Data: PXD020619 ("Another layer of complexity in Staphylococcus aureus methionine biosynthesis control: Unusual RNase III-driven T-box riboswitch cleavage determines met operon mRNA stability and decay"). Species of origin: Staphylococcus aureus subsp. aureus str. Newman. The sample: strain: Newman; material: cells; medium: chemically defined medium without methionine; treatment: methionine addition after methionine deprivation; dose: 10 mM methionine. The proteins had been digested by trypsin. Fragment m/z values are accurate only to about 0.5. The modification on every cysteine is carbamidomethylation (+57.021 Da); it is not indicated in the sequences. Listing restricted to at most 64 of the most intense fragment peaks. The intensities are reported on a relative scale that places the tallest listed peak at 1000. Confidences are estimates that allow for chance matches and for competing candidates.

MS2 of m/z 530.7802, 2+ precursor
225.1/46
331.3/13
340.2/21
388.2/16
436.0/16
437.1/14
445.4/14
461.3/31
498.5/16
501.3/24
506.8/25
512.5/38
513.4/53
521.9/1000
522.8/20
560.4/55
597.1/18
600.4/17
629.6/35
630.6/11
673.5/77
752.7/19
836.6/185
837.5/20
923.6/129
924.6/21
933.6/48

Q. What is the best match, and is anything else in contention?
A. HSYLVNTAR
Probability correct: 0.99

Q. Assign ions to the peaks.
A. y4 (461.3); y5 (560.4); y6 (673.5); y7 (836.6); y8 (923.6); b2 (225.1); b3 (388.2); b4 (501.3); b5 (600.4); prec-H2O^2 (521.9); y7+i (837.5); y8+i (924.6)

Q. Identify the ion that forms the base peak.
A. At m/z 521.9 the ion is prec-H2O^2, which denotes the whole peptide after loss of water.

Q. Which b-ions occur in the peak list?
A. b2, b3, b4 and b5.

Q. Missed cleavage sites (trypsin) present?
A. No.

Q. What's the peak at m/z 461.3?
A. The ion y4 gives the peak at m/z 461.3; it corresponds to the last 4 residues (NTAR), charge 1+.